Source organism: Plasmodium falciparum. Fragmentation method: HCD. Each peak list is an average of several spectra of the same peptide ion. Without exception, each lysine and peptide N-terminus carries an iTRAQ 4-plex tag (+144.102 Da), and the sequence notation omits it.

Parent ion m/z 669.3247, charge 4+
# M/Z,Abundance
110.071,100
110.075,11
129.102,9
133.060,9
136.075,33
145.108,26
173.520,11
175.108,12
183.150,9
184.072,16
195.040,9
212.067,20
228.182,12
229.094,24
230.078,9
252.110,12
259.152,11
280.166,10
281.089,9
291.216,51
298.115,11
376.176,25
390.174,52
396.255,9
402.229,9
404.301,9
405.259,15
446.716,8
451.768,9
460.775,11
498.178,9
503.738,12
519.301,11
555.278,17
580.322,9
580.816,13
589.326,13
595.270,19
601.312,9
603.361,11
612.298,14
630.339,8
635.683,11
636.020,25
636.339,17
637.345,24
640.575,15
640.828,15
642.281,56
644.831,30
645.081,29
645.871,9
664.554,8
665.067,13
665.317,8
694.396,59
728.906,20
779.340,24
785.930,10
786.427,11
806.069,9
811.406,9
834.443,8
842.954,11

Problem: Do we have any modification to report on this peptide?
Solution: Yes (phosphorylation on S9).

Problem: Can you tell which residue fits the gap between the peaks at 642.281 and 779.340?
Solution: The two peaks differ by 137.059; this matches histidine (H), residue mass 137.059.

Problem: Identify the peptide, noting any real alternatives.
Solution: HNMDHINNS(+79.97)PIQEEKNNK [very strong, 99%]

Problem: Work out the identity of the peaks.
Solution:
m/z 110.071: imm H
m/z 694.396: y9(2+)
m/z 642.281: b4
m/z 390.174: b5(2+)
m/z 291.216: y1
m/z 644.831: p-H3PO4(4+)
m/z 645.081: p-H3PO4(4+)+i
m/z 145.108: cleaved tag
m/z 779.340: b5
m/z 229.094: internal NN
m/z 728.906: y10-H3PO4(2+)
m/z 595.270: b9-H3PO4(2+)
m/z 405.259: y2
m/z 589.326: y7(2+)
m/z 665.067: p-NH3(4+)
m/z 580.816: y7-NH3(2+)
m/z 503.738: b7(2+)
m/z 786.427: y11-H3PO4(2+)+i
m/z 519.301: y3
m/z 460.775: y5(2+)
m/z 842.954: y12-H3PO4(2+)
m/z 785.930: y11-H3PO4(2+)
m/z 645.871: y8(2+)
m/z 580.322: y7-H2O(2+)
m/z 396.255: y4(2+)
m/z 451.768: y5-H2O(2+)
m/z 498.178: internal NMDH
m/z 665.317: p-NH3(4+)+i
m/z 630.339: internal EKNN
m/z 446.716: b6(2+)

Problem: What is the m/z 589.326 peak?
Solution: m/z 589.326 represents y7(2+), namely the last 7 residues (QEEKNNK), charge 2+.

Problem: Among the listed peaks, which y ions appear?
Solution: y1, y2, y3, y4, y5, y7, y8 and y9.